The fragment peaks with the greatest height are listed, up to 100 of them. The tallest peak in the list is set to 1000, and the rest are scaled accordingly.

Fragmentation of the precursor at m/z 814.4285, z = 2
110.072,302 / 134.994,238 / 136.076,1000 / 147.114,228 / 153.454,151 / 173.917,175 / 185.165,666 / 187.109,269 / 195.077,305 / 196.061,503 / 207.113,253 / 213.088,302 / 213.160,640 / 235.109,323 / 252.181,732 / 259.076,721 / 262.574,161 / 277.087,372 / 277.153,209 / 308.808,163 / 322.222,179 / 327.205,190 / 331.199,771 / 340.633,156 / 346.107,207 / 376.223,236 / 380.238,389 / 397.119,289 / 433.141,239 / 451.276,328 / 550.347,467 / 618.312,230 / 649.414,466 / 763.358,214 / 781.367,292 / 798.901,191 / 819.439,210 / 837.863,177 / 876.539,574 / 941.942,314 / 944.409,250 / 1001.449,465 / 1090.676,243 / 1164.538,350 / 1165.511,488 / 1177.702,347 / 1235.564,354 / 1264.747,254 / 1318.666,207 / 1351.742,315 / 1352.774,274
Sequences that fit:
1) EM(ox)SSSTLNLVVAGAPK(+8) (99%)
Modifications: oxidation on M2 and a heavy SILAC label on K16; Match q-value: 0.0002; Protein: Polyribonucleotide nucleotidyltransferase 1, mitochondrial (PNPT1, Q8TCS8); Observed mass: 1626.842 Da; Residues the ladder does not order: E1-M2, T6-L7, N8-L9, G13-A14, P15-K16
Annotated peaks: y2 252.181, y4 380.238, y5 451.276, y6 550.347, y7 649.414, y9 876.539, y11 1090.676, y12 1177.702, y13 1264.747, b2 277.087, b2-CH4SO 213.088, b2-H2O 259.076, b3-H2O 346.107, b4-H2O 433.141, NLV internal 327.205

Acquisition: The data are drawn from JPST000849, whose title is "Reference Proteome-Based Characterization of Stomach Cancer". The sample analysed here came from Homo sapiens. Experimental condition: strain: SNU-16; material: cells; health: stomach cancer; fraction: fraction 6. Protease used: trypsin. Spectra were recorded on Q Exactive using HCD fragmentation.